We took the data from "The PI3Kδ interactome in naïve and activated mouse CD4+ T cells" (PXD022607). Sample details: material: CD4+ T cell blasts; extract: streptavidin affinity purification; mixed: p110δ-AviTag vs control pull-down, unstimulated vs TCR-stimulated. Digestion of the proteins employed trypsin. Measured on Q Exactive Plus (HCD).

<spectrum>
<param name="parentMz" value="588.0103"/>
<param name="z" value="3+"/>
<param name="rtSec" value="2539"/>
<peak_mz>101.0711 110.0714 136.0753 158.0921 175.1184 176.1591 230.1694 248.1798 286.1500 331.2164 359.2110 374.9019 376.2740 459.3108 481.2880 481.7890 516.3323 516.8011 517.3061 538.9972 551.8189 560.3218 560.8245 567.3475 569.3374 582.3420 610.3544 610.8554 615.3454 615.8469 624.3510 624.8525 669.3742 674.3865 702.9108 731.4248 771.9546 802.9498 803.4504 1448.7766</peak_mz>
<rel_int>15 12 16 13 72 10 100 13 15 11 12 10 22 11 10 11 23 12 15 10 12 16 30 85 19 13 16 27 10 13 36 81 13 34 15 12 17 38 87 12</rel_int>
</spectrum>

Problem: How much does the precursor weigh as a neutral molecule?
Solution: 1761.009 Da, the result of (m/z minus 1.00728) times 3.

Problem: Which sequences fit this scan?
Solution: (tmt)-EK(tmt)GSTASQVLQR
Certainty: 0.99

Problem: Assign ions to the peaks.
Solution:
101.0711,immonium Q
158.0921,y1-NH3+
175.1184,y1+
230.1694,whole tag
286.1500,y2-NH3+
331.2164,a1+
359.2110,b1+
481.2880,b5++
481.7890,b5++ iso1
516.8011,b6++
517.3061,b6++ iso1
560.3218,b7++
615.3454,b8-H2O++
615.8469,b8-H2O++ iso1
624.3510,b8++

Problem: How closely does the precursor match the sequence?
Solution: Expected m/z 588.0123; deviation -3.4 ppm.